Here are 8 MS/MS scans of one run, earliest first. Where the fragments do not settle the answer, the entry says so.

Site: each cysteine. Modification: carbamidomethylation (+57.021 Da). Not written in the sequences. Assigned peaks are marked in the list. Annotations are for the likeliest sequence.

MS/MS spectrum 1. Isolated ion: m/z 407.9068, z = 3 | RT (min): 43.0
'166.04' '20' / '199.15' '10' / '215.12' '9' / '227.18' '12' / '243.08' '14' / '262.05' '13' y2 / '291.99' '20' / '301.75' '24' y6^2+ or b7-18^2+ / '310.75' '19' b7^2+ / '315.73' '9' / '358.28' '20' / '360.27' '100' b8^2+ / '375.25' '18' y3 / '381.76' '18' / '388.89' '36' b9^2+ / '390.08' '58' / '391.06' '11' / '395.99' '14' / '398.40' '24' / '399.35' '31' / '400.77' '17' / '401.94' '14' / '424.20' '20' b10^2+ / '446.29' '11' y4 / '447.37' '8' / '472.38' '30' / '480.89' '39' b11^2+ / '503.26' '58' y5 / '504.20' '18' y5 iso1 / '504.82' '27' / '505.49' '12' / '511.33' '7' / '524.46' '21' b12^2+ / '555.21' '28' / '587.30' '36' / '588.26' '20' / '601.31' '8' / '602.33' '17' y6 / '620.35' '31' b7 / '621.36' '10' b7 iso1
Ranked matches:
#1 HVGVGAVVGALSR | 98%
Mods: none
Observed mass: 1220.699 Da
Order taken from the database: H1-V7

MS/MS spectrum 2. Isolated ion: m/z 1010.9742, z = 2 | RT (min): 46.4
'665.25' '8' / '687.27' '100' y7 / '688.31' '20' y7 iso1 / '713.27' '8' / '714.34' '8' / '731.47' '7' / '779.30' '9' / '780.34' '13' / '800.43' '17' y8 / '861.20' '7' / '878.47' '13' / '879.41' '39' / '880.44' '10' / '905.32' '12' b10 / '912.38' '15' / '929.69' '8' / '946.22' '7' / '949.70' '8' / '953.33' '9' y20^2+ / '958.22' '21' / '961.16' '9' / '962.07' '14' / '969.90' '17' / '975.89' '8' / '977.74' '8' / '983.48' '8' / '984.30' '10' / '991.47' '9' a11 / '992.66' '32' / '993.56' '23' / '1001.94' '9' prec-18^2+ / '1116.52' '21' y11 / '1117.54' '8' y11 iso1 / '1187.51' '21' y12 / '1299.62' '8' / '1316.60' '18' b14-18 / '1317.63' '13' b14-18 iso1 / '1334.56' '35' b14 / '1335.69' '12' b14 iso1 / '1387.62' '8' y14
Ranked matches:
#1 DSTTASASLANSDLPGPSSSR | 90%
Mods: none
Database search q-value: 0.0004
Observed mass: 2019.934 Da
Order taken from the database: S2-A7, S8-L9, N11-D13, P15-R21

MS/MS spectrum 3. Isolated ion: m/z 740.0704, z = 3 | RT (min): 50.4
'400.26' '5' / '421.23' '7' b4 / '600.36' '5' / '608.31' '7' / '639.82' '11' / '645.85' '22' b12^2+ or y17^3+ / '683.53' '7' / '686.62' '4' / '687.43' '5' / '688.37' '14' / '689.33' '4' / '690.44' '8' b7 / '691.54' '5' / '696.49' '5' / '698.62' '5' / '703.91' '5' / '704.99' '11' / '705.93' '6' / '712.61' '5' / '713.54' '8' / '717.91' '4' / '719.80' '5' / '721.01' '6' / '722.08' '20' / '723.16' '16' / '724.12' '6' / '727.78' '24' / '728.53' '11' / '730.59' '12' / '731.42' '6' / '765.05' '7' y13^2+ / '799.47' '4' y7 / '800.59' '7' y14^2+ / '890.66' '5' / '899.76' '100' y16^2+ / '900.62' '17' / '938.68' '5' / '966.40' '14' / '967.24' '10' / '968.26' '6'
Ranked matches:
#1 AVLHPTAPLFDQEAQSLKPR | 99%
Mods: none
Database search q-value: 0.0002
Observed mass: 2217.189 Da
Order taken from the database: A1-H4, P5-T6, P8-E13, A14-R20

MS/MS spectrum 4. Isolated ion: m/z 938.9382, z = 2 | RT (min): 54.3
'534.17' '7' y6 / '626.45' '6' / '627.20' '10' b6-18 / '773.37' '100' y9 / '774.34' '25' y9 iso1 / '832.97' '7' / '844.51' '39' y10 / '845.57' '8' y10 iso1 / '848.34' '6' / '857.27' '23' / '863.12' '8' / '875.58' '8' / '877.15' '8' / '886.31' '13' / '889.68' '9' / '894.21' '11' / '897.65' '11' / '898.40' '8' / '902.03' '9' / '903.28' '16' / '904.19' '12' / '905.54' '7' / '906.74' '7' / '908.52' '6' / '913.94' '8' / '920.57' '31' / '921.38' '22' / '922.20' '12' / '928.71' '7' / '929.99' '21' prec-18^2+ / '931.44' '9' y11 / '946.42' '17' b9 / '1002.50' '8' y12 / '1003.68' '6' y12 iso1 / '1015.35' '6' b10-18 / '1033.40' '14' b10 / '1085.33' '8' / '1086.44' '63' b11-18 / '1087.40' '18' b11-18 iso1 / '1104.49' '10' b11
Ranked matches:
#1 [+42.0106]-MEVATATEASAPAASGGASR | 90%
Mods: acetylation on the N-terminus
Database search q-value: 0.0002
Observed mass: 1875.862 Da
Order taken from the database: M1-E8, P12-A14, S15-R20

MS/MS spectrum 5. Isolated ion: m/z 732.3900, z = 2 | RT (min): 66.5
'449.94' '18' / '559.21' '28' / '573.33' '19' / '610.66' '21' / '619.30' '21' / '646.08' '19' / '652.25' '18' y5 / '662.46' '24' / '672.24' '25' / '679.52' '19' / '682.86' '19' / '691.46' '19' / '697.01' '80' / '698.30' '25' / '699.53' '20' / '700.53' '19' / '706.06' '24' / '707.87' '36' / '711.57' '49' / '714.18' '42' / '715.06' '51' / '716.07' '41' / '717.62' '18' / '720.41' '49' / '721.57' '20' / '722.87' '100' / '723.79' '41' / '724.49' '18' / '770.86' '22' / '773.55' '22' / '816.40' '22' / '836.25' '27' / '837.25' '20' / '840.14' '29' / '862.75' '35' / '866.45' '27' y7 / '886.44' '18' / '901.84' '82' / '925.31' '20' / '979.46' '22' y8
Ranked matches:
#1 SVGLQLTLDDFQK | 90%
Mods: none
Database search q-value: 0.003
Observed mass: 1462.765 Da
Order taken from the database: S1-Q5, T7-L8, D9-K13

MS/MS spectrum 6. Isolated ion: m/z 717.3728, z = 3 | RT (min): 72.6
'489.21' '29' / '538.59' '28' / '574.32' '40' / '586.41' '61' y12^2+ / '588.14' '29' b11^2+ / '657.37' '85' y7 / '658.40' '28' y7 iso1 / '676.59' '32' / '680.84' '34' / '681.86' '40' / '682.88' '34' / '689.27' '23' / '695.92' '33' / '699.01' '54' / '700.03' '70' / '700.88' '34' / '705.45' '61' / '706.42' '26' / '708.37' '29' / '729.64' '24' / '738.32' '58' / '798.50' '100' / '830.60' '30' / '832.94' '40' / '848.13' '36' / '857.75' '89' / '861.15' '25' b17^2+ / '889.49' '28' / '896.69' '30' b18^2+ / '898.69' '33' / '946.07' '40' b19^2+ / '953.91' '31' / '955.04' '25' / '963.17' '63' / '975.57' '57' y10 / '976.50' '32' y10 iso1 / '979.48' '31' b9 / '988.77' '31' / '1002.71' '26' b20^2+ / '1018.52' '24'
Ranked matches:
#1 IQFNTFGGNPVCSAGGLAVLK | 90%
Mods: only the fixed ones
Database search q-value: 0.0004
Observed mass: 2149.097 Da
Order taken from the database: I1-N9, P10-V11, C12-A14, G15-L17

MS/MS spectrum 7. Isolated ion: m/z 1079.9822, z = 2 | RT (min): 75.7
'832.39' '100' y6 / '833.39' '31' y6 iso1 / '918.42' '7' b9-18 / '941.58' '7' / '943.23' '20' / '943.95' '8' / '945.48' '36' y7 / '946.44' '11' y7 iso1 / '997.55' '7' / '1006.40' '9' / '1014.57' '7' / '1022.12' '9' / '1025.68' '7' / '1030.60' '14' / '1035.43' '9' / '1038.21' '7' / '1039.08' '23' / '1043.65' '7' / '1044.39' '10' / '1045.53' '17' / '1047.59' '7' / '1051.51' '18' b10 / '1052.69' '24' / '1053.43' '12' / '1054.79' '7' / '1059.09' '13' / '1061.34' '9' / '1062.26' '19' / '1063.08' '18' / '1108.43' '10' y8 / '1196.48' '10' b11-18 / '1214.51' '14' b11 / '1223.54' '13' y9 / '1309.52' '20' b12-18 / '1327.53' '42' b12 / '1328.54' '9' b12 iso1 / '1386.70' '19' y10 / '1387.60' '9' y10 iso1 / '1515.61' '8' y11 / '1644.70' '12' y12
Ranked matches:
#1 EAGSAVEEYDYLPYFYSR | 90%
Mods: none
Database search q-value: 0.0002
Observed mass: 2157.950 Da
Order taken from the database: E1-V6, P13-R18

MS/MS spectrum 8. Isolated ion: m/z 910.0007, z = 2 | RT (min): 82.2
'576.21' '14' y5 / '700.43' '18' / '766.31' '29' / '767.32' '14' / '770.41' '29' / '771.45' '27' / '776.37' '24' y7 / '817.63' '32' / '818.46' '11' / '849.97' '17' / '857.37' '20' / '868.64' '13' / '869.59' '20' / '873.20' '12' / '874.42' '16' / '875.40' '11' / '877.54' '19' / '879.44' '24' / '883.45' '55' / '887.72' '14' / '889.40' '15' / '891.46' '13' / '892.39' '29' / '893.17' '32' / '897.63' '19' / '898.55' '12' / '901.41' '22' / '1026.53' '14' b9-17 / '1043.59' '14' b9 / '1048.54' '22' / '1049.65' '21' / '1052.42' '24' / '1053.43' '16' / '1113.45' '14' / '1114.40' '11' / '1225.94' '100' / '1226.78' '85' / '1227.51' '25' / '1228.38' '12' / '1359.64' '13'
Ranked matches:
#1 LLLVDFDQVSLSSLNR | 60%
Observed mass: 1817.987 Da

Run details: Enzymatic digestion was performed using trypsin. Which fragmentation method? CID. Fragment m/z values are accurate only to about 0.5.